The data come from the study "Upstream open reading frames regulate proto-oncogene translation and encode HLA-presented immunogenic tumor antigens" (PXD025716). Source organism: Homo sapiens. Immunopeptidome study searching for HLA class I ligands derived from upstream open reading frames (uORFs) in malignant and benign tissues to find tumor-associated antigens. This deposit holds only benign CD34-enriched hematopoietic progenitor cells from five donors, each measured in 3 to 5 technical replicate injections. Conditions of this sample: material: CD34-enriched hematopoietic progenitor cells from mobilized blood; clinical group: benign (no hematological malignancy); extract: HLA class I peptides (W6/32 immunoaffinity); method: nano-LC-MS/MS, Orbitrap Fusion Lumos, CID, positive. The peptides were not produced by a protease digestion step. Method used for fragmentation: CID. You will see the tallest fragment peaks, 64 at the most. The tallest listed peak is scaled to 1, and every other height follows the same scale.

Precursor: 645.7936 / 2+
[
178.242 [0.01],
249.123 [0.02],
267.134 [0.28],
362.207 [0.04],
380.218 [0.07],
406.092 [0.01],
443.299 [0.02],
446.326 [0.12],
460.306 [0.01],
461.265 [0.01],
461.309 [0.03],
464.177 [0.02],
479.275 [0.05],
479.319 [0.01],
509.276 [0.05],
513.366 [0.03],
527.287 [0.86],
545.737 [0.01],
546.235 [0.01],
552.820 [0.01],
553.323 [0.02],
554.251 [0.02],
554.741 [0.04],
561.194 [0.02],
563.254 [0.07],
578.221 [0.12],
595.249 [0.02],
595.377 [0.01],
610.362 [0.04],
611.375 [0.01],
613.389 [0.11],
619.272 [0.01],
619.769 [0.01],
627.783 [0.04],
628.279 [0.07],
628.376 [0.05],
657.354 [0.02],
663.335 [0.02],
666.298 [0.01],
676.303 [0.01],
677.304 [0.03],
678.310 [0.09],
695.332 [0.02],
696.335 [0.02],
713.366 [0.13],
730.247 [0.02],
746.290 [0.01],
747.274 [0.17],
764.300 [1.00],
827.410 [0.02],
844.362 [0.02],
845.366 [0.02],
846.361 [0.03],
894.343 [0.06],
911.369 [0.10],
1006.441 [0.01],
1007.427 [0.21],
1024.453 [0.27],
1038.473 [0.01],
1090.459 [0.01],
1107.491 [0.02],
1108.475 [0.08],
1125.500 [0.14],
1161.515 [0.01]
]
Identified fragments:
764.30: b_6
527.29: y_4
267.13: y_2
1024.45: b_8
1007.43: b_8-NH3
747.27: b_6-NH3
1125.50: b_9
713.37: y_5
578.22: b_5
911.37: b_7
1108.48: b_9-NH3
380.22: y_3
894.34: b_7-NH3
509.28: y_4-H2O
362.21: y_3-H2O
561.19: b_5-NH3
827.41: y_6
464.18: b_4
1107.49: b_9-H2O
249.12: y_2-H2O
1038.47: y_8-H2O
1006.44: b_8-H2O
746.29: b_6-H2O
Ranked matches:
1. AYNDNWFITF, probability 99%
Formula: C63H79N13O17
Mass error: +0.7 ppm
Bond coverage: 6 of 9
Protein: La-related protein 4B (LARP4B, Q92615)
Location: 270-279
Species: Homo sapiens